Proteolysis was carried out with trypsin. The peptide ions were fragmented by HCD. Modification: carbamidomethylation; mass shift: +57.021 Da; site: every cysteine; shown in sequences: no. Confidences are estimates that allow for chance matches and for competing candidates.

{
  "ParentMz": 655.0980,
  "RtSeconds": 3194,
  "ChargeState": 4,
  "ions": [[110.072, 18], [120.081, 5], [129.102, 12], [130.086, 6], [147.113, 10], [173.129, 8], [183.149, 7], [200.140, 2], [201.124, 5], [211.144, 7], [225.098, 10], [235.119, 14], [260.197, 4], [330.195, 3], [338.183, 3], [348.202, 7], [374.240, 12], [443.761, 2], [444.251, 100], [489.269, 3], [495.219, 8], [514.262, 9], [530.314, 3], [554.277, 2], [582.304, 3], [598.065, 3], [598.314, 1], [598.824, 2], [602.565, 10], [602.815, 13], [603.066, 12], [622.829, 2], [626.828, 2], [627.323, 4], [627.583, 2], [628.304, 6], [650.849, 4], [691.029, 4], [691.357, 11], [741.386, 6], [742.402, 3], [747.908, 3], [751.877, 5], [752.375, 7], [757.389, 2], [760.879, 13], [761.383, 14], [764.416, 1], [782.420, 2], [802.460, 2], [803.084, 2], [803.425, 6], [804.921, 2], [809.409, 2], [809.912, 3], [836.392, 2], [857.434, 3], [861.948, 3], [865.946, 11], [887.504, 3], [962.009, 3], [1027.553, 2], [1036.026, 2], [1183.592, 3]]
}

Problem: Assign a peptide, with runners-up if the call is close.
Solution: IPHSIFSLNNLHELDLREN[Deamidated]NLK
Confidence in the match: fairly confident, 90%
Lower-ranked matches: IPHSIFSLNNLHELDLRENN[Deamidated]LK [doubtful, 5%]
The site of the modification is ambiguous.

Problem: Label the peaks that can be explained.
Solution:
444.251  y7²⁺
110.072  immonium H
235.119  int(PH)
602.815  y20⁴⁺ 13C
603.066  y20⁴⁺ 13C2
129.102  y1-H2O
374.240  y3
865.946  b15²⁺
691.357  y11²⁺
147.113  y1
602.565  y20⁴⁺
225.098  int(HS)
514.262  int(DLRE)
173.129  int(SI-CO)
495.219  int(HELD)
211.144  b2
348.202  b3
183.149  a2
130.086  y1-NH3
201.124  int(SI)
120.081  immonium F
260.197  y2
650.849  precursor-NH3⁴⁺
857.434  b15-NH3²⁺
489.269  y4
330.195  b3-H2O
338.183  int(HSI)
530.314  b5-H2O
861.948  y14²⁺
582.304  int(PHSIF)
962.009  y16²⁺
622.829  y10²⁺
782.420  b7
626.828  y21⁴⁺
804.921  y13²⁺
803.084  y20³⁺
764.416  b7-H2O